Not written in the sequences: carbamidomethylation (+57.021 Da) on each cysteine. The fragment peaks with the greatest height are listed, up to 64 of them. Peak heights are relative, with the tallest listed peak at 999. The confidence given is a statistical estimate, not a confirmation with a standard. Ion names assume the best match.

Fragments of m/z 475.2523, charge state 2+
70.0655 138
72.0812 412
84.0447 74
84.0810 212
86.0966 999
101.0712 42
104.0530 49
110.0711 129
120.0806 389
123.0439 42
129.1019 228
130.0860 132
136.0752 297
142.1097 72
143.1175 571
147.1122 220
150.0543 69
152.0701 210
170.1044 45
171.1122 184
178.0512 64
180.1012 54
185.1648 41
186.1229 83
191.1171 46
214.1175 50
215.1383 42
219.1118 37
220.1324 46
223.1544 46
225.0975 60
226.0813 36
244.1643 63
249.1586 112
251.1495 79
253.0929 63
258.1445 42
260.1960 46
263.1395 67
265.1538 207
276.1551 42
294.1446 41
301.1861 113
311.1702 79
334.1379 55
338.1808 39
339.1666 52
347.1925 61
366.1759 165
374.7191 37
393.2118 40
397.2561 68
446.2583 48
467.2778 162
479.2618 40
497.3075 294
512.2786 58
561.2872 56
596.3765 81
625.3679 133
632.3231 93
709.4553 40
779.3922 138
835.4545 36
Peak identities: 72.0812 (imm(V)), 84.0447 (imm(E-H2O)), 84.0810 (imm(K-NH3)), 120.0806 (imm(F)), 129.1019 (y(1)-H2O), 130.0860 (y(1)-NH3), 143.1175 (a(2)), 147.1122 (y(1)), 171.1122 (b(2)), 258.1445 (y(2)-H2O), 276.1551 (y(2)), 334.1379 (internal-FAD), 347.1925 (y(3)), 446.2583 (y(4)), 561.2872 (y(5)), 632.3231 (y(6)), 779.3922 (y(7))
Sequence: AVFADVAEK, 0.99
Elemental formula: C43H68N10O14
Calculated mass: 948.4916 Da
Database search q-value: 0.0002
Protein: Nucleoporin NUP116/NSP116 (NUP116, Q02630)
Position in protein: 953-961

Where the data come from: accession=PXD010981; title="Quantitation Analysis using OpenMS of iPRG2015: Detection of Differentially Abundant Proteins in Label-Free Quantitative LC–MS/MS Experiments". organism=Saccharomyces cerevisiae. The sample: strain: S288c (ATCC 204508); material: tryptic digest of whole cells with spiked-in protein digests; spike-in mixture: sample 1. The digesting enzyme was trypsin. Fragment spectra were generated by HCD and measured on Q Exactive.